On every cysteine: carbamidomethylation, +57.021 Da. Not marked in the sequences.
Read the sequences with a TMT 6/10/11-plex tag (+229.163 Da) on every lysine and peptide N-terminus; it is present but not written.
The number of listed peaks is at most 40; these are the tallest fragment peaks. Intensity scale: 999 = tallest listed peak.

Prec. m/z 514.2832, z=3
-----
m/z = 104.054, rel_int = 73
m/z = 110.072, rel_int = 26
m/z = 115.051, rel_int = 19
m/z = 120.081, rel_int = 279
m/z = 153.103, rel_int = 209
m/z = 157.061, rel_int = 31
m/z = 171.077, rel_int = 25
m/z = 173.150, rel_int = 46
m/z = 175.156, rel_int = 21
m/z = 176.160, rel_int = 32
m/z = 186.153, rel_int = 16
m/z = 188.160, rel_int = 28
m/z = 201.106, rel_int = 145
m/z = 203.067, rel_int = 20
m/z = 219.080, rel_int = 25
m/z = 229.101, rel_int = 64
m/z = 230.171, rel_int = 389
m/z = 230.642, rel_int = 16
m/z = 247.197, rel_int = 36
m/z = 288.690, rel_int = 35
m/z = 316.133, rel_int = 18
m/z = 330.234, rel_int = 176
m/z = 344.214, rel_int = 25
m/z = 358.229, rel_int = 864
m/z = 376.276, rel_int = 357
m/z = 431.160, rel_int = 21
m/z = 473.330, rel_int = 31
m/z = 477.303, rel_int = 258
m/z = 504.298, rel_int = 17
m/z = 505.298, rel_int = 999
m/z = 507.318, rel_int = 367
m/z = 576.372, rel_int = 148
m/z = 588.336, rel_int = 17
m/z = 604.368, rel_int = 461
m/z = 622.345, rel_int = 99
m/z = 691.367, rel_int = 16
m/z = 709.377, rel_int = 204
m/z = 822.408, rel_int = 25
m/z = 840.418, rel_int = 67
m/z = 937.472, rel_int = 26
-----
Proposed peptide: QFVPMSDMK (0.99)
Molecular formula: C63[13C]8H115N13[15N]2O18S2 | Precursor error: +5.4 ppm | Matched intensity: 89% | From protein: Titin (Ttn, A2ASS6) | Species: Mus musculus | Measured neutral mass: 1539.828 Da
Annotation:
-----
m/z = 104.054, rel_int = 73, ann = Imm-M
m/z = 110.072, rel_int = 26, ann = ?
m/z = 115.051, rel_int = 19, ann = ?
m/z = 120.081, rel_int = 279, ann = Imm-F
m/z = 153.103, rel_int = 209, ann = ?
m/z = 157.061, rel_int = 31, ann = ?
m/z = 171.077, rel_int = 25, ann = ?
m/z = 173.150, rel_int = 46, ann = ?
m/z = 175.156, rel_int = 21, ann = ?
m/z = 176.160, rel_int = 32, ann = ?
m/z = 186.153, rel_int = 16, ann = ?
m/z = 188.160, rel_int = 28, ann = ?
m/z = 201.106, rel_int = 145, ann = int(PM-CO)
m/z = 203.067, rel_int = 20, ann = int(SD)
m/z = 219.080, rel_int = 25, ann = int(MS)
m/z = 229.101, rel_int = 64, ann = int(PM)
m/z = 230.171, rel_int = 389, ann = cleaved tag
m/z = 230.642, rel_int = 16, ann = ?
m/z = 247.197, rel_int = 36, ann = ?
m/z = 288.690, rel_int = 35, ann = ?
m/z = 316.133, rel_int = 18, ann = int(PMS)
m/z = 330.234, rel_int = 176, ann = a1
m/z = 344.214, rel_int = 25, ann = ?
m/z = 358.229, rel_int = 864, ann = b1
m/z = 376.276, rel_int = 357, ann = y1
m/z = 431.160, rel_int = 21, ann = int(PMSD)
m/z = 473.330, rel_int = 31, ann = ?
m/z = 477.303, rel_int = 258, ann = a2
m/z = 504.298, rel_int = 17, ann = ?
m/z = 505.298, rel_int = 999, ann = b2
m/z = 507.318, rel_int = 367, ann = y2
m/z = 576.372, rel_int = 148, ann = a3
m/z = 588.336, rel_int = 17, ann = ?
m/z = 604.368, rel_int = 461, ann = b3
m/z = 622.345, rel_int = 99, ann = y3
m/z = 691.367, rel_int = 16, ann = y4-H2O
m/z = 709.377, rel_int = 204, ann = y4
m/z = 822.408, rel_int = 25, ann = y5-H2O
m/z = 840.418, rel_int = 67, ann = y5
m/z = 937.472, rel_int = 26, ann = y6
-----

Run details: Sampled organism(s): Mus musculus. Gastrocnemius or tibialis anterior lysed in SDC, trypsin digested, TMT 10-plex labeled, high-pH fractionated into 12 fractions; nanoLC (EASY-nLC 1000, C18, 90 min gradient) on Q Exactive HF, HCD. Sample conditions: material: skeletal muscle. Proteolytic enzyme: trypsin. The spectra were recorded on Q Exactive HF.